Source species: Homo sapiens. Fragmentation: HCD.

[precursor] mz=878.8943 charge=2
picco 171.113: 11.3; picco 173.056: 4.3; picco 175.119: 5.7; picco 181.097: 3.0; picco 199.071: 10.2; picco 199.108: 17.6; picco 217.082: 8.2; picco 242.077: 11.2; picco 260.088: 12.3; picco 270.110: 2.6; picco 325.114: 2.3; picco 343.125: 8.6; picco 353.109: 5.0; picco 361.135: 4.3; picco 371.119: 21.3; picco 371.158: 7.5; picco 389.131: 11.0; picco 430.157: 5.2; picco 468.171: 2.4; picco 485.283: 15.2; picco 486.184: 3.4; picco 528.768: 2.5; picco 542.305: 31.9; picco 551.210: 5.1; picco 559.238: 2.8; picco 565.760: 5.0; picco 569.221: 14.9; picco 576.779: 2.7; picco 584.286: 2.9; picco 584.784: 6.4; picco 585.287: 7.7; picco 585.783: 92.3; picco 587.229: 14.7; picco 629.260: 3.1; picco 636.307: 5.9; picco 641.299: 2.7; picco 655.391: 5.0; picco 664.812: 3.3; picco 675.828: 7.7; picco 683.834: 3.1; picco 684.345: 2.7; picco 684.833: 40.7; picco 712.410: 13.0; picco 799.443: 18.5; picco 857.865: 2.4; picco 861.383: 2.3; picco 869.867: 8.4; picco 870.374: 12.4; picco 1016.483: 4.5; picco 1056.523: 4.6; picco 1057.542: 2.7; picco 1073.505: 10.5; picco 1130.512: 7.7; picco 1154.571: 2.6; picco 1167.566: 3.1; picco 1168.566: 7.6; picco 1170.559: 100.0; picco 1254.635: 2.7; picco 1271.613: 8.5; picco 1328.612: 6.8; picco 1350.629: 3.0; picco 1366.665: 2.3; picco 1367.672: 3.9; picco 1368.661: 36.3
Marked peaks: y13 = 1170.559, y13^2+ = 585.783, y15^2+ = 684.833, y15 = 1368.661, y6 = 542.305, b4-18 = 371.119, int. PT = 199.108, b6-18 = 569.221, b6 = 587.229, y8 = 712.410, precursor-17^2+ = 870.374, b3 = 260.088, int. GL = 171.113, b3-18 = 242.077, b4 = 389.131, y12 = 1073.505, int. SE-18 = 199.071, y14 = 1271.613, int. SE = 217.082, y15-18^2+ = 675.828, y14^2+ = 636.307, y11 = 1016.483, a4 = 361.135, b2 = 173.056, b5 = 486.184, int. PT-18 = 181.097, a6 = 559.238, y13-18^2+ = 576.779, b5-18 = 468.171
First choice: GDSEPTPGC(+57.02)SGLGPGGVRG
Conf.: probable
Mods: carbamidomethylation on C9; Formula: C70H113N23O28S; Explained intensity: 74%; Cleavages seen: 9 of 18; Protein: tRNA-splicing endonuclease subunit Sen15 (TSEN15, Q8WW01); Location: 5-23; Organism: Homo sapiens; Precursor neutral mass: 1755.774 Da; Order taken from the database: G1-D2, C9-G11, L12-G13, P14-G19